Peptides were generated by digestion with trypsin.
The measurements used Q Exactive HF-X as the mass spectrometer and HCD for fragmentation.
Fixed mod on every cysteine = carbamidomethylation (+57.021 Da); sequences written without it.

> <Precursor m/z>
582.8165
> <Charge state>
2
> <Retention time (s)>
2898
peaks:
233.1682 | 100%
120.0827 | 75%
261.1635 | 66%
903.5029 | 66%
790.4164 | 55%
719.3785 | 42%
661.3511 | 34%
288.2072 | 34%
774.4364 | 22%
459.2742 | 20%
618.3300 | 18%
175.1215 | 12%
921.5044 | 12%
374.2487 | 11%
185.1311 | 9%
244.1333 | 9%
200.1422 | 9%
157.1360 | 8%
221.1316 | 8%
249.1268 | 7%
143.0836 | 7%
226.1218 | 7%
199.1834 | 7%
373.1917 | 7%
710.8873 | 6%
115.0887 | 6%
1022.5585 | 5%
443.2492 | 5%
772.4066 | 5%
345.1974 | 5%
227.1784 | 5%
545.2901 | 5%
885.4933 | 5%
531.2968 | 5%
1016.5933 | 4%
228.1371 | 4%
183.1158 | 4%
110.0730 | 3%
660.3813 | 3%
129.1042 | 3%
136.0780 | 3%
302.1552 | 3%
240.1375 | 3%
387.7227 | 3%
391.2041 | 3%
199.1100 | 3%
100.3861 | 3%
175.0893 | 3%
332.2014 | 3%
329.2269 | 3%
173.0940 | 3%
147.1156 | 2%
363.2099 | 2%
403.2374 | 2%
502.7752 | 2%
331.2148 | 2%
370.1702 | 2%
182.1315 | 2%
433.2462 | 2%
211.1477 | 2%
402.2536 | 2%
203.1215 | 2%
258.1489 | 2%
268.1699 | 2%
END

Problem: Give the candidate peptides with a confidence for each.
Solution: AATFIW[+15.9949]GAGVR
Probability: 0.90

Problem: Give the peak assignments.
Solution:
- a2, 115.0887
- imm(F), 120.0827
- b2, 143.0836
- y1, 175.1215
- b3-H2O, 226.1218
- int. AGV, 228.1371
- b3, 244.1333
- y3, 331.2148
- a4, 363.2099
- b4-H2O, 373.1917
- y7^2, 387.7227
- b4, 391.2041
- y4, 402.2536
- y5, 459.2742
- y9-H2O^2, 502.7752
- y6, 661.3511
- y7, 774.4364
- y8, 921.5044
- y9, 1022.5585

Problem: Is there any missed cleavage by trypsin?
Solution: Missed cleavages: none.